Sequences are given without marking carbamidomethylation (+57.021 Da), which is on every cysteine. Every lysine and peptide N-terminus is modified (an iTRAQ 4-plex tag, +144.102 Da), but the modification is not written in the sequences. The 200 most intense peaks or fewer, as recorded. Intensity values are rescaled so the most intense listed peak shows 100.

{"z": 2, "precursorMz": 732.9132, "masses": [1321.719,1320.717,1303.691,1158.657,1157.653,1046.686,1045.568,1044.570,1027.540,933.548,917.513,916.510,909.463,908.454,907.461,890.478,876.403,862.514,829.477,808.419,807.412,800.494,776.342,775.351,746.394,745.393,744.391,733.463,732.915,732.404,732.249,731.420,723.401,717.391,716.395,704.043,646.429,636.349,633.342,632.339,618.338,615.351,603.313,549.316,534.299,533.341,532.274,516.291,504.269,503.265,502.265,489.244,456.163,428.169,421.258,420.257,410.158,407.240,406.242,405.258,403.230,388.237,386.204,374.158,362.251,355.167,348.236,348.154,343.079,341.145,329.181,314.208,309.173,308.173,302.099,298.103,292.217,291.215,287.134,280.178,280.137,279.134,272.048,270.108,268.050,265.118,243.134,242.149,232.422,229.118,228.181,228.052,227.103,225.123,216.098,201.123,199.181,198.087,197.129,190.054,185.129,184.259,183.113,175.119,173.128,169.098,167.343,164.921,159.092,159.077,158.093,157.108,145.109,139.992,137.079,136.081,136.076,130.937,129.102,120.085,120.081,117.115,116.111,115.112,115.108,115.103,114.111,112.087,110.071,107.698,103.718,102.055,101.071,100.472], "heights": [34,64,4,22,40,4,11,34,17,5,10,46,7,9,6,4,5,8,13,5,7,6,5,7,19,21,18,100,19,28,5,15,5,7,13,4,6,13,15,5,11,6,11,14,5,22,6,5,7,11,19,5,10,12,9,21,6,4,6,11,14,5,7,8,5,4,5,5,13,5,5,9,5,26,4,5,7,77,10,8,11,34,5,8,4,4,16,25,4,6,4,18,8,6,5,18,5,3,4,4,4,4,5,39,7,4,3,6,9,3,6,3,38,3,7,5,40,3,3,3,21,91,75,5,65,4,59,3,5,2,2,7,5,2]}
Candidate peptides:
  YLQSLLAEVER	0.99
Theoretical neutral mass: 1463.8106 Da
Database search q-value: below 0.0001
Source protein: Luc7-like protein 3 (Luc7l3, Q5SUF2)
Protein's organism: Mus musculus
Order not fixed by the main ion series: V9-E10
Annotated peaks: 101.071 (Q immonium), 102.055 (E immonium), 112.087 (R-NH3 immonium), 114.111 (tag reporter), 115.103 (tag reporter), 115.108 (tag reporter), 115.112 (tag reporter), 116.111 (tag reporter), 117.115 (tag reporter), 136.076 (Y immonium), 137.079 (Y immonium isotope), 145.109 (cleaved tag), 157.108 (y(1)-H2O), 158.093 (y(1)-NH3), 175.119 (y(1)), 280.178 (a(1)), 287.134 (y(2)-NH3), 308.173 (b(1)), 309.173 (b(1) isotope), 314.208 (int. SLL), 329.181 (int. LQS), 386.204 (y(3)-NH3), 403.230 (y(3)), 406.242 (y(7)-H2O^2), 532.274 (y(4)), 549.316 (b(3)), 603.313 (y(5)), 618.338 (b(4)-H2O), 636.349 (b(4)), 716.395 (y(6)), 732.915 (precursor^2), 829.477 (y(7)), 862.514 (b(6)), 916.510 (y(8)), 917.513 (y(8) isotope), 933.548 (b(7)), 1027.540 (y(9)-NH3), 1044.570 (y(9)), 1045.568 (y(9) isotope), 1157.653 (y(10)), 1158.657 (y(10) isotope)

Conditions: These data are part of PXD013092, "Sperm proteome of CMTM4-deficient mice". Species: Mus musculus. Conditions of this sample: material: sperm; itraq mix: Cmtm4 knockout and wild type. The protein sample was treated with trypsin for digestion. The measurements were made on Q Exactive.